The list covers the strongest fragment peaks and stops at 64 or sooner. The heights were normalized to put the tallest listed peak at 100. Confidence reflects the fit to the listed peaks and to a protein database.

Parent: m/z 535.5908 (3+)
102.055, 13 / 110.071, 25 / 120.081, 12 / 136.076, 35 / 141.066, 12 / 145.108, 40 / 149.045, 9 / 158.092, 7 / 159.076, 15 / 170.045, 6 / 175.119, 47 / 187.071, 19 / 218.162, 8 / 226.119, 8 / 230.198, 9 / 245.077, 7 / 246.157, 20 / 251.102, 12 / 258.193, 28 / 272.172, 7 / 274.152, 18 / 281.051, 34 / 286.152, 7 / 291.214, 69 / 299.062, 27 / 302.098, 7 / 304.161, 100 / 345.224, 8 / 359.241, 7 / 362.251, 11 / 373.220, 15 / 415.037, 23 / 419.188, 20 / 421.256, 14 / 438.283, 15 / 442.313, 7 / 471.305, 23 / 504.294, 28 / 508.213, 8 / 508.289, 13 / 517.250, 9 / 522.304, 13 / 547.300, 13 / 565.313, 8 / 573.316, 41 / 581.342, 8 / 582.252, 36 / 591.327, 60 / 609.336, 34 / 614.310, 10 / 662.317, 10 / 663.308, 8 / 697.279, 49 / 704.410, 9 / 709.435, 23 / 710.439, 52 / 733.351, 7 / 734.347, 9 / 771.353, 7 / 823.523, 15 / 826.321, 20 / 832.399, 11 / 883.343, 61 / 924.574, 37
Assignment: [iTRAQ4plex]-IYTSIGEDYDER
Confidence: high
Mods: an iTRAQ 4-plex tag on the N-terminus | Monoisotopic mass: 1603.7488 Da | Intensity explained: 51% | Backbone bonds with an ion: 11 of 11 | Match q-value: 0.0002 | From protein: Prohibitin 1 (Phb1, P67778) | Residues: 106-117 | Measured neutral mass: 1603.751 Da | Order not shown by the fragments: none
Assignments: {"175.119": "y1", "304.161": "y2", "419.188": "y3", "582.252": "y4", "697.279": "y5", "826.321": "y6", "883.343": "y7", "258.193": "b1", "421.256": "b2", "522.304": "b3", "609.336": "b4", "158.092": "y1-NH3", "286.152": "y2-H2O", "504.294": "b3-H2O", "591.327": "b4-H2O", "704.410": "b5-H2O", "230.198": "a1", "581.342": "a4", "159.076": "internal-GE-CO", "187.071": "internal-GE", "245.077": "internal-ED", "302.098": "internal-GED", "102.055": "imm(E)", "136.076": "imm(Y)", "145.108": "cleaved tag"}

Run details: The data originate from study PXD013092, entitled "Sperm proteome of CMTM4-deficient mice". Species: Mus musculus. Conditions of this sample: material: sperm; itraq mix: Cmtm4 knockout and wild type. Protein digestion was performed with trypsin. The experiment used Q Exactive as its mass spectrometer.